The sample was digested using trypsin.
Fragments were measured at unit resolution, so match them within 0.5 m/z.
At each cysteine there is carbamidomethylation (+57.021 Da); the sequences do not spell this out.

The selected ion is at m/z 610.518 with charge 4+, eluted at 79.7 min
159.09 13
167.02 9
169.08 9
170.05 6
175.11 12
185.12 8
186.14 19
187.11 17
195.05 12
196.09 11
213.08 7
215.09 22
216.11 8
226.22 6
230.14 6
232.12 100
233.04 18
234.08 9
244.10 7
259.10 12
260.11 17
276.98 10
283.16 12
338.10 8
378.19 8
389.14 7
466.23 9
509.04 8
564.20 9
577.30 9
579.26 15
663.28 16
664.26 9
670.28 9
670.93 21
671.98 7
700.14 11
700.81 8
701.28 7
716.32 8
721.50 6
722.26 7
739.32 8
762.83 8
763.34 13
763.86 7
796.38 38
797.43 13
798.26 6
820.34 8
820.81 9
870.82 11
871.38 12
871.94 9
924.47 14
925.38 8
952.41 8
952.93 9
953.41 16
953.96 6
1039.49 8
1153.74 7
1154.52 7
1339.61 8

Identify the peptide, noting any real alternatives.
CVEM[+15.9949]YTDGKWNDKGCLQYR
Match confidence: 0.99
Close rivals: none

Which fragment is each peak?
{"159.09": "immonium W", "175.11": "y_1", "232.12": "a_2", "260.11": "b_2", "338.10": "y_2", "389.14": "b_3", "466.23": "y_3", "509.04": "y_12+++", "577.30": "y_9++", "579.26": "y_4", "670.28": "y_10++", "700.81": "b_11++", "722.26": "y_5-NH3", "739.32": "y_5", "763.34": "y_12++", "796.38": "y_6", "797.43": "y_6 M+1", "820.81": "y_13++", "871.38": "y_14++", "924.47": "y_7", "925.38": "y_7 M+1", "952.93": "y_15++", "1039.49": "y_8", "1339.61": "y_10"}

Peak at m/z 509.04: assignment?
The ion y_12+++ gives the peak at m/z 509.04; it corresponds to the last 12 residues (GKWNDKGCLQYR), charge 3+.

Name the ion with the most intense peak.
Peak m/z 232.12 -> a_2: the first 2 residues (CV), charge 1+, minus CO.

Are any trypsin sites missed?
The count is 2, after K9 and K13.

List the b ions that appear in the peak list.
b2, b3 and b11.